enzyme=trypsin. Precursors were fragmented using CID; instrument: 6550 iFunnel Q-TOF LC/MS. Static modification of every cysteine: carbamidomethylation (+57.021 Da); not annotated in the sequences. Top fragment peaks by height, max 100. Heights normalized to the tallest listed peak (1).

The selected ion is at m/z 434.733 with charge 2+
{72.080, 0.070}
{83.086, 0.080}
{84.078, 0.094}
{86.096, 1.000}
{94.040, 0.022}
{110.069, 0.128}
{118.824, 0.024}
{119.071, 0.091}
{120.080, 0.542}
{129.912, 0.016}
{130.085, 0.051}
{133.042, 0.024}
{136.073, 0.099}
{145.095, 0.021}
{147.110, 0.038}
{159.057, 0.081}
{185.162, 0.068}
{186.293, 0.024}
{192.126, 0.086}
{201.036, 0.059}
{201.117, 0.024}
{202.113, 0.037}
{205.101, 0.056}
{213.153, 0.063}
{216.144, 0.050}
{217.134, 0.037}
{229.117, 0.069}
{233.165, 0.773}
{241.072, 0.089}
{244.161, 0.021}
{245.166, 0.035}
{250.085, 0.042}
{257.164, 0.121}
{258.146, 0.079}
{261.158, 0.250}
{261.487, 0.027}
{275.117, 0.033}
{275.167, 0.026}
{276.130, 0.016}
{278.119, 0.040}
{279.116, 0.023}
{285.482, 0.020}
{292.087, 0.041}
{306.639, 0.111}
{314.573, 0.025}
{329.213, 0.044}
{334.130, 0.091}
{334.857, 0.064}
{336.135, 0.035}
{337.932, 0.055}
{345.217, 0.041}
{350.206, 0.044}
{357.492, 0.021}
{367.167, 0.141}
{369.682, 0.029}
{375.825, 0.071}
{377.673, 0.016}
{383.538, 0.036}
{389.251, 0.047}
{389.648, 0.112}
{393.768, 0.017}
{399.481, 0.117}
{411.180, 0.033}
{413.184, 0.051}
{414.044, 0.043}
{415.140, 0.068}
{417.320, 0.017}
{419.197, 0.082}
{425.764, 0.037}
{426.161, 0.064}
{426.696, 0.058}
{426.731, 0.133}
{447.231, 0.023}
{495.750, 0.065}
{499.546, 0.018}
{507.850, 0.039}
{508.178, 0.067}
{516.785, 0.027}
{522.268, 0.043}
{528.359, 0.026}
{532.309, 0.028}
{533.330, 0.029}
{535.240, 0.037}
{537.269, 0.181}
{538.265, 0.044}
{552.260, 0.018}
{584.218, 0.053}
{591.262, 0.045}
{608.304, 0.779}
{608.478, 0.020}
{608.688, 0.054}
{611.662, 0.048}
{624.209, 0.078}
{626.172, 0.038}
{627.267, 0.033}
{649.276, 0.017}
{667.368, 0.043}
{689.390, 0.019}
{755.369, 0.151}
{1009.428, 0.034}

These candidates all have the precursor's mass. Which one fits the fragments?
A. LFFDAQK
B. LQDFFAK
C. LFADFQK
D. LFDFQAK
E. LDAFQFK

Answer: C

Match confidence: 98%
Annotation:
- Imm-L/I, 86.096
- Imm-F, 120.080
- y1-NH3, 130.085
- y1, 147.110
- a2, 233.165
- y2-NH3, 258.146
- b2, 261.158
- y2, 275.167
- y6-NH3²⁺, 369.682
- b4, 447.231
- y4, 537.269
- y5, 608.304
- y6, 755.369